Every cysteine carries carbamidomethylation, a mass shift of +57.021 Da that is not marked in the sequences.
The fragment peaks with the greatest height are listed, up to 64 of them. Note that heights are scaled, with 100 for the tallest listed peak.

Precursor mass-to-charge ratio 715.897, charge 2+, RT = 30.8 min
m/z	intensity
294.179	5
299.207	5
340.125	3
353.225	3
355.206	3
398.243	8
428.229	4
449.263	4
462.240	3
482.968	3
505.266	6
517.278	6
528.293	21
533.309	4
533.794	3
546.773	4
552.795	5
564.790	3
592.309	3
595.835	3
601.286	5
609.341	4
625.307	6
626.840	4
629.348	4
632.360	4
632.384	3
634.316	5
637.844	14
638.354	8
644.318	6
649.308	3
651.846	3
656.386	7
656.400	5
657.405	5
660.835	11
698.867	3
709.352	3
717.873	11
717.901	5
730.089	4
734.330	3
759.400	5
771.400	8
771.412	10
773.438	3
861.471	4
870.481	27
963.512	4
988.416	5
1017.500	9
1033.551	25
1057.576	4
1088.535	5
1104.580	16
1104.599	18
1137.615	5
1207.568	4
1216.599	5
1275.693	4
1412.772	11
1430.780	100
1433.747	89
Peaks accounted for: 294.18 y2 +FK; 528.29 y4 +PH; 656.39 y5 +K; 771.41 y6 +D; 870.48 y7 +V; 1033.55 y8 +Y; 517.28 y8(2+); 1104.58 y9 +A; 552.80 y9(2+); 609.34 y10(2+) +L; 637.84 y11(2+) +G; 398.24 b5; 1137.62 b11; 634.32 b12-NH3(2+); 1430.78 parent
Peptide candidates: {"GVGLAYVDKPHFK": 0.99}
Molecular formula: C68H103N17O17 | Monoisotopic mass: 1429.7718 Da | Bonds covered: 9 of 12 | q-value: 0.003 | Source protein: Aminomethyltransferase (gcvT, A0A3M7LE30) | Protein's organism: Chryseobacterium nematophagum | Neutral mass: 1429.779 Da

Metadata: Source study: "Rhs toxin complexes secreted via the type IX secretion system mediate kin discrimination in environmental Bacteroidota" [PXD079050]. This sample is of Chryseobacterium nematophagum origin. Recorded for this sample: material: culture supernatant (secreted proteins); time: overnight culture; extract: TCA precipitation. Digested with trypsin. Source instrument: timsTOF HT.